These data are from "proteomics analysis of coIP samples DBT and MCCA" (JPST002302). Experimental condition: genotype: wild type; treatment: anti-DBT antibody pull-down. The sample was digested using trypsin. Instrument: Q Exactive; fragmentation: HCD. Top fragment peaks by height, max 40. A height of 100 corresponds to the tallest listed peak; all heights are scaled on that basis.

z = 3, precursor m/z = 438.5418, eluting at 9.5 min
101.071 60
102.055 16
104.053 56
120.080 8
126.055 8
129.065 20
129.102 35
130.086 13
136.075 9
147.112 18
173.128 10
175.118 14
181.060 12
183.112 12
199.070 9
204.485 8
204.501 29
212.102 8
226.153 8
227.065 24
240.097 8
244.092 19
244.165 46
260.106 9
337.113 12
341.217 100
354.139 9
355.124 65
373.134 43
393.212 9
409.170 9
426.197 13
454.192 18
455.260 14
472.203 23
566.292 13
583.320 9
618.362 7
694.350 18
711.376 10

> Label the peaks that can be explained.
[(147.11, "y1 +K"), (244.17, "y2 +P"), (341.22, "y3 +P"), (455.26, "y4 +N"), (583.32, "y5 +Q"), (711.38, "y6 +Q"), (373.13, "b3 +EDQ"), (472.20, "b4 +V"), (129.10, "y1-H2O"), (130.09, "y1-NH3"), (226.15, "y2-H2O"), (566.29, "y5-NH3"), (694.35, "y6-NH3"), (227.07, "b2-H2O"), (355.12, "b3-H2O"), (454.19, "b4-H2O"), (102.06, "a1"), (212.10, "internal NP"), (244.09, "internal DQ"), (260.11, "internal MQ"), (101.07, "immonium Q"), (104.05, "immonium M")]

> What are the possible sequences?
EDQVMQQNPPK - near certain, 99%

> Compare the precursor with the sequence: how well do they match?
Since the calculated m/z is 438.5433, the error works out to -3.5 ppm.

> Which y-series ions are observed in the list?
y1, y2, y3, y4, y5 and y6.